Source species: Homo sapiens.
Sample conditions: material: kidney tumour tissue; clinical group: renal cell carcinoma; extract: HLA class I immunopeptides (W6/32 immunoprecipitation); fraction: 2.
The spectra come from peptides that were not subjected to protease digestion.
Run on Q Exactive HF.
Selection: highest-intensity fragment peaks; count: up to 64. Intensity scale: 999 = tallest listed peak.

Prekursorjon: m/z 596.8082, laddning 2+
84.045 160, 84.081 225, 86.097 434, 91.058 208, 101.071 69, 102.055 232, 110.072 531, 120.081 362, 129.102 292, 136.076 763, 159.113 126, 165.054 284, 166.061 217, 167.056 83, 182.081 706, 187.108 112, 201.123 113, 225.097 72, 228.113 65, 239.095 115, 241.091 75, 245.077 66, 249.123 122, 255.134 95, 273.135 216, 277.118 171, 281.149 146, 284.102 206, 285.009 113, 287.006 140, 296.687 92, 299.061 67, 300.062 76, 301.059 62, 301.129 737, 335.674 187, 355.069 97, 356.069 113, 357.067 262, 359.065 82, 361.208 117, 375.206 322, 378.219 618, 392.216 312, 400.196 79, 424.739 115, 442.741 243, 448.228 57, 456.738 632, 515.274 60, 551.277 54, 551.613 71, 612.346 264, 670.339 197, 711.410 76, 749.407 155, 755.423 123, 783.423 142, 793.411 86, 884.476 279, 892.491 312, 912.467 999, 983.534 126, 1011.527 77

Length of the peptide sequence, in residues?
9 residues long.

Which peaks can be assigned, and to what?
y(1) +Y 182.081; y(2) +V 281.149; y(6) 793.411; y(7) +V 892.491; y(8)(2+) +H 515.274; b(2) +YH 301.129; b(3) +V 400.196; b(5) +RN 670.339; b(5)(2+) 335.674; b(6) +I 783.423; b(6)(2+) 392.216; b(7) +E 912.467; b(7)(2+) 456.738; b(8) +V 1011.527; b(7)-NH3(2+) 448.228; a(2) 273.135; a(7) 884.476; a(8) 983.534; imm(E-H2O) 84.045; imm(L/I) 86.097; imm(E) 102.055; imm(H) 110.072; imm(Y) 136.076

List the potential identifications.
YHVRNIEVY - high